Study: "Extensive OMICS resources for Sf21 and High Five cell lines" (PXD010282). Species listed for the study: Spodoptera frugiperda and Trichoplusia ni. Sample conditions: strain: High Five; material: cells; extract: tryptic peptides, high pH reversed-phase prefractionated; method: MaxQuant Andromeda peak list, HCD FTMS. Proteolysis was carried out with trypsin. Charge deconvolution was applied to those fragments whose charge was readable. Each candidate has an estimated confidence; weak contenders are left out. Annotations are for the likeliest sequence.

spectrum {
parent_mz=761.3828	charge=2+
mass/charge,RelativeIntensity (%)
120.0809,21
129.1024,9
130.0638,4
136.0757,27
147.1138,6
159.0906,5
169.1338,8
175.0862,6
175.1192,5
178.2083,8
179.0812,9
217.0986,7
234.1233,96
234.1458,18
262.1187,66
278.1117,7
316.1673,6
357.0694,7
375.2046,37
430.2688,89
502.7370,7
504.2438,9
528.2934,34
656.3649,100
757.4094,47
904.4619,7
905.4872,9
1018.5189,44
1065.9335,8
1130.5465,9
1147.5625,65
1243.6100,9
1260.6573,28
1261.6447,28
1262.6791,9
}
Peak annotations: y1 +K (147.1138); y2 +S (234.1458); y4 +PV (430.2688); y6 +PE (656.3649); y7 +T (757.4094); y8 +F (904.4619); y9 +N (1018.5189); y10 +E (1147.5625); y11 +L (1260.6573); b2 +NF (262.1187); b3 +L (375.2046); b4 +E (504.2438); y1-18 (129.1024); y10-17 (1130.5465); y11-17 (1243.6100); a2 (234.1233); imm(F) (120.0809)
Ranking:
1. NFLENFTPEPVSK: 0.99
Chemical formula: C70H104N16O22; Calculated monoisotopic mass: 1520.7511 Da; Precursor mass error: -0.0 ppm; Matched intensity: 77%; Cleavages seen: 9 of 12; Protein's organism: Trichoplusia ni; Residues whose order the peaks leave open: N1-F2, P8-E9, P10-V11